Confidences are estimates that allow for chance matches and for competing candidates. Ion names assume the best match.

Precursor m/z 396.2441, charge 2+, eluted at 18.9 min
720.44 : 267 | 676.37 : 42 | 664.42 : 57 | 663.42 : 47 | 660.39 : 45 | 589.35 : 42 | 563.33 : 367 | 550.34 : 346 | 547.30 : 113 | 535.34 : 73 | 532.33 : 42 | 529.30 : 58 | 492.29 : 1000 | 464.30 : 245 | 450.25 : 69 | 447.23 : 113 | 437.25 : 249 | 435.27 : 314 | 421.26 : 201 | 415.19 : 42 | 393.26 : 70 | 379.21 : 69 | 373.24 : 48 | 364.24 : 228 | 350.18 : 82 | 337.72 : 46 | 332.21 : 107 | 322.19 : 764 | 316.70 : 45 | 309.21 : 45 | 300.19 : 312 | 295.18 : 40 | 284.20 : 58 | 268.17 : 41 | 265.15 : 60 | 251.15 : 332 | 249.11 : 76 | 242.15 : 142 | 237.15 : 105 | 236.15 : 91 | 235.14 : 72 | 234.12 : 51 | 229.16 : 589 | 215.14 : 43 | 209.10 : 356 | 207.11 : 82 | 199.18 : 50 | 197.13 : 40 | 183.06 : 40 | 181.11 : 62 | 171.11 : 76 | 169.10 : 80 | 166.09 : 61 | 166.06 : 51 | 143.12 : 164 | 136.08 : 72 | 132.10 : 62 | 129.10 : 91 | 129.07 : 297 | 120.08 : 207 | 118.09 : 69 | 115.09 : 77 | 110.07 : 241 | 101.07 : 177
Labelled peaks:
  132.10 y1 +I
  229.16 y2 +P
  300.19 y3 +A
  437.25 y4 +H
  550.34 y5 +I
  663.42 y6 +I
  332.21 y6(2+)
  720.44 y7 +G
  129.07 b2 +AG
  242.15 b3 +I
  492.29 b5 +IH
  563.33 b6 +A
  660.39 b7 +P
  101.07 a2
  464.30 a5
  535.34 a6
  143.12 int. GI-CO
  169.10 int. AP
  171.11 int. GI
  181.11 int. HA-CO
  209.10 int. HA
  251.15 int. IH
  284.20 int. GII
  322.19 int. IHA
  364.24 int. IIH
  421.26 int. GIIH
  435.27 int. IIHA
  110.07 imm. H
Match: AGIIHAPI
Confidence: 0.99
Mods: none
Calculated monoisotopic mass: 790.4701 Da
Backbone bonds with an ion: 7 of 7
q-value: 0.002
Measured neutral mass: 790.474 Da
Termini: one end was not made by the enzyme

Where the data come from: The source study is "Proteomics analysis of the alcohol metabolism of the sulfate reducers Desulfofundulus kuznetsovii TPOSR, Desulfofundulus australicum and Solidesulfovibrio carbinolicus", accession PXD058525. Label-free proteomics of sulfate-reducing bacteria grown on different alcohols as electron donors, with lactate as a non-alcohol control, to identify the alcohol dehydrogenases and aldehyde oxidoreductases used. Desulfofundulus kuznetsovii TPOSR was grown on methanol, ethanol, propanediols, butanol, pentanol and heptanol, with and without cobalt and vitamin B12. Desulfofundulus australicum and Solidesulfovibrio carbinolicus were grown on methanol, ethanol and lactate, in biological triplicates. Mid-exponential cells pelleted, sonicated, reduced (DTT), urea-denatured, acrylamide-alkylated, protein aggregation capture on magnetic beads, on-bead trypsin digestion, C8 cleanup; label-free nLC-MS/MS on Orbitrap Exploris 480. The sample: organism: Desulfofundulus kuznetsovii; strain: TPOSR; material: cells; genotype: wild type; treatment: electron donor: butanol; dose: 5 mM; medium: sulfate basal medium with cobalt and vitamin B12; time: mid-exponential phase; setting: 55 °C. Peptides were produced with trypsin as the protease. Mass spectrometer Orbitrap Exploris 480, fragmentation HCD.